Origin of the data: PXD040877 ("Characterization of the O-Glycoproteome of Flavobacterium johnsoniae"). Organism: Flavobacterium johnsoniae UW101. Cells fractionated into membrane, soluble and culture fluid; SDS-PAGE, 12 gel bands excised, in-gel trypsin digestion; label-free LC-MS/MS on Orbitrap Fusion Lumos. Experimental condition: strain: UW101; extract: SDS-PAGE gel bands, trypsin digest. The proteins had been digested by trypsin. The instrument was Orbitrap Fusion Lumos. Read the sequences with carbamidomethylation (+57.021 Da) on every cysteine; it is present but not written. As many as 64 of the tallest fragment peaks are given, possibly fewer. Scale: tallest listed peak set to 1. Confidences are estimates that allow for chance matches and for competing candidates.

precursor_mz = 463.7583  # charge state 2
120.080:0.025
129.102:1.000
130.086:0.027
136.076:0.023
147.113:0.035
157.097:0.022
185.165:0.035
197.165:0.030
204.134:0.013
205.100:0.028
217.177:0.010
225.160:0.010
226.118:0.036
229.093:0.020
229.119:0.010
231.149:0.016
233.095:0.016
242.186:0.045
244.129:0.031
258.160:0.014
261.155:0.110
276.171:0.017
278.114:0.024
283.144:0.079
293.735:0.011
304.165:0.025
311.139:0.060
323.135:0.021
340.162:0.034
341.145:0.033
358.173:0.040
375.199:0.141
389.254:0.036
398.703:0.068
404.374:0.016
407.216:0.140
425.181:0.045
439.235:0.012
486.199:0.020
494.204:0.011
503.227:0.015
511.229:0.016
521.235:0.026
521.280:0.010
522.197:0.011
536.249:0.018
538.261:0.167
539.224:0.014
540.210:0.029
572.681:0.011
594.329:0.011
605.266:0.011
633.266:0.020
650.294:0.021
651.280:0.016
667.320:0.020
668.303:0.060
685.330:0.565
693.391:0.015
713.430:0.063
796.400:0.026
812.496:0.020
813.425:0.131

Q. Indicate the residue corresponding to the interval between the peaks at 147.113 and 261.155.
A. The residue mass of asparagine (N) is 114.043, which matches the gap of 114.042.

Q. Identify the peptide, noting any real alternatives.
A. IKFYNNK
Chance of being right: 99%

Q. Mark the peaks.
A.
120.080 imm F
129.102 y1-H2O+
130.086 y1-NH3+
136.076 imm Y
147.113 y1+
225.160 b2-NH3+
229.093 int. NN
242.186 b2+
244.129 y2-NH3+
261.155 y2+
276.171 int. KF
278.114 int. YN
283.144 int. FY-CO
311.139 int. FY
358.173 y3-NH3+
375.199 y3+
389.254 b3+
398.703 y6-NH3++
407.216 y6++
425.181 int. FYN
439.235 int. KFY
521.235 y4-NH3+
538.261 y4+
539.224 int. FYNN
668.303 y5-NH3+
685.330 y5+
796.400 y6-NH3+
813.425 y6+

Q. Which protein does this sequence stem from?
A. PKD domain containing protein (Fjoh_0604, A5FMD4), residues 1153 to 1159.